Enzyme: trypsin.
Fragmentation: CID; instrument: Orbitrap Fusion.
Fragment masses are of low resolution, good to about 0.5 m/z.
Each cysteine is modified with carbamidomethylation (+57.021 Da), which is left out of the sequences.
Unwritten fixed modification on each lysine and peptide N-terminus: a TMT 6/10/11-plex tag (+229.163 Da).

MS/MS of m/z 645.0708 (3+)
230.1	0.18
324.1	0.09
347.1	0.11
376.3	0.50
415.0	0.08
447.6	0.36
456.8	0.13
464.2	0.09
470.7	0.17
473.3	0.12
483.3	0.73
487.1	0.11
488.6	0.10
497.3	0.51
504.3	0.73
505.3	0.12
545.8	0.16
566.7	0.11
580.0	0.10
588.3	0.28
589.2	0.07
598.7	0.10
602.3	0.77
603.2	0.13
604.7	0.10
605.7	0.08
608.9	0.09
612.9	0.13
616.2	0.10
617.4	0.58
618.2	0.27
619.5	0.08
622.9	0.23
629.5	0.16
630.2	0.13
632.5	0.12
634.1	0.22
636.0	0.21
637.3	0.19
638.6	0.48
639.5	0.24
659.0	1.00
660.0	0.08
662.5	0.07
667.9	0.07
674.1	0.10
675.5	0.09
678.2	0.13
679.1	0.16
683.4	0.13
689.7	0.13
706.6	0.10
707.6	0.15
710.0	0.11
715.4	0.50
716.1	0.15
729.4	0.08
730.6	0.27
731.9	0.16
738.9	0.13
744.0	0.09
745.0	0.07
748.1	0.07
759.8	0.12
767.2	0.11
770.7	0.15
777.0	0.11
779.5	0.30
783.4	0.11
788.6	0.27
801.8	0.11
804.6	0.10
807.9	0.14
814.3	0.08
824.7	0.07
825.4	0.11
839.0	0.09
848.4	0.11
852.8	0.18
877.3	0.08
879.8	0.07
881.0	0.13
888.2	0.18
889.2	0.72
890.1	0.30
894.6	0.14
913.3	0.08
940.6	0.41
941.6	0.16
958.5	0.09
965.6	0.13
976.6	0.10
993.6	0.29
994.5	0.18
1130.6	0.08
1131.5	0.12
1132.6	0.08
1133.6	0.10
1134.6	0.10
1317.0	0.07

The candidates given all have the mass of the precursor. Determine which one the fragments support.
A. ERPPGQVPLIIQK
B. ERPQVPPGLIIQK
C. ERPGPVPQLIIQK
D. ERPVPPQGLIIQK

A, that is, ERPPGQVPLIIQK. How many b and y ions does each candidate match? 18 for A, 11 for B, 12 for C and 11 for D.

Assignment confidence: 0.99
Peak identities: 376.3: y1, 504.3: y2, 617.4: y3, 730.6: y4, 940.6: y6, 470.7: y6^2, 612.9: y9^2, 710.0: y11^2, 447.6: b6^2, 993.6: b7, 545.8: b8^2, 602.3: b9^2, 659.0: b10^2, 715.4: b11^2, 706.6: b11-H2O^2, 497.3: b7^2 or b2-H2O, 505.3: y2 isotope, 618.2: y3 isotope, 941.6: y6 isotope, 994.5: b7 isotope